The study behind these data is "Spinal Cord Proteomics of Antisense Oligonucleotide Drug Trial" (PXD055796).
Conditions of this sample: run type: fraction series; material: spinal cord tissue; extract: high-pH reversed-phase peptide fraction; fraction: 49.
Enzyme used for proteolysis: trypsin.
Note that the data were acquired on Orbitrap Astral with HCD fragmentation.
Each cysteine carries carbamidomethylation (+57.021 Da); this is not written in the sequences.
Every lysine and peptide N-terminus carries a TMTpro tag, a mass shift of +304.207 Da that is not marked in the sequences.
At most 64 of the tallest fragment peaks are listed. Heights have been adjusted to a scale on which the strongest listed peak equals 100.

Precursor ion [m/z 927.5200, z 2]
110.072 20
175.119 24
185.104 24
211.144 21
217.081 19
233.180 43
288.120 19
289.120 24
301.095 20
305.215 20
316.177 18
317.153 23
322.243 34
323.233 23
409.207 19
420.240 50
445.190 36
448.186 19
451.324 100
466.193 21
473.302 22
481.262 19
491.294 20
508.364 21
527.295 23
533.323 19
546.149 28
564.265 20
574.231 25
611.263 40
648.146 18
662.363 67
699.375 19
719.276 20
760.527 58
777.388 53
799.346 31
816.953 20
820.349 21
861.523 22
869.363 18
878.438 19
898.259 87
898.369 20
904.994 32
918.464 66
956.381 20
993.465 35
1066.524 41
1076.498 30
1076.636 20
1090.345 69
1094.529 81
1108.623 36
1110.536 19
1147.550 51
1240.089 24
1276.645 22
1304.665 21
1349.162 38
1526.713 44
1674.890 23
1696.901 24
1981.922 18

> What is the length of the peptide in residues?
Residues: 11.

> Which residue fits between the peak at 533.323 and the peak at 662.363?
Measured gap 129.040 versus residue mass 129.043: a match to glutamate (E).

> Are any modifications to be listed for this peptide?
No modification to report.

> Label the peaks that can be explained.
ion	m/z
y1 +K	451.324
y4 +PIV	760.527
b1 +D	420.240
b2 +L	533.323
b3 +E	662.363
b4 +D	777.388
b6 +ES	993.465
b7 +T	1094.529
b9 +PI	1304.665
b7-H2O	1076.498
a7	1066.524
intact tag	305.215

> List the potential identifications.
DLEDESTPIVK
Probability correct: 99%

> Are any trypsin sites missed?
No missed sites.